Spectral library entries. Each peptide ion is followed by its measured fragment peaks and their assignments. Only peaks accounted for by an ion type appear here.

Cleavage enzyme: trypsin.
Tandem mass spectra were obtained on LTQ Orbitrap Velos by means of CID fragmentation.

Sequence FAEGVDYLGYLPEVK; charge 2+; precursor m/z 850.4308
(348.16 3.2) b3
(472.28 100.0) y4
(476.25 6.0) a5
(504.24 11.7) b5
(585.36 42.4) y5
(619.27 9.1) b6
(741.37 12.8) y13^2+
(748.42 16.2) y6
(782.33 11.7) b7
(805.44 62.4) y7
(877.40 6.9) b8-H2O
(895.42 28.5) b8
(918.53 20.8) y8
(952.44 8.0) b9
(1081.60 16.7) y9
(1115.50 23.9) b10
(1196.62 38.8) y10
(1210.57 8.4) b11-H2O
(1228.58 64.5) b11
(1352.71 7.1) y12
(1454.67 2.7) b13
(1553.74 6.4) b14
Match confidence: 0.99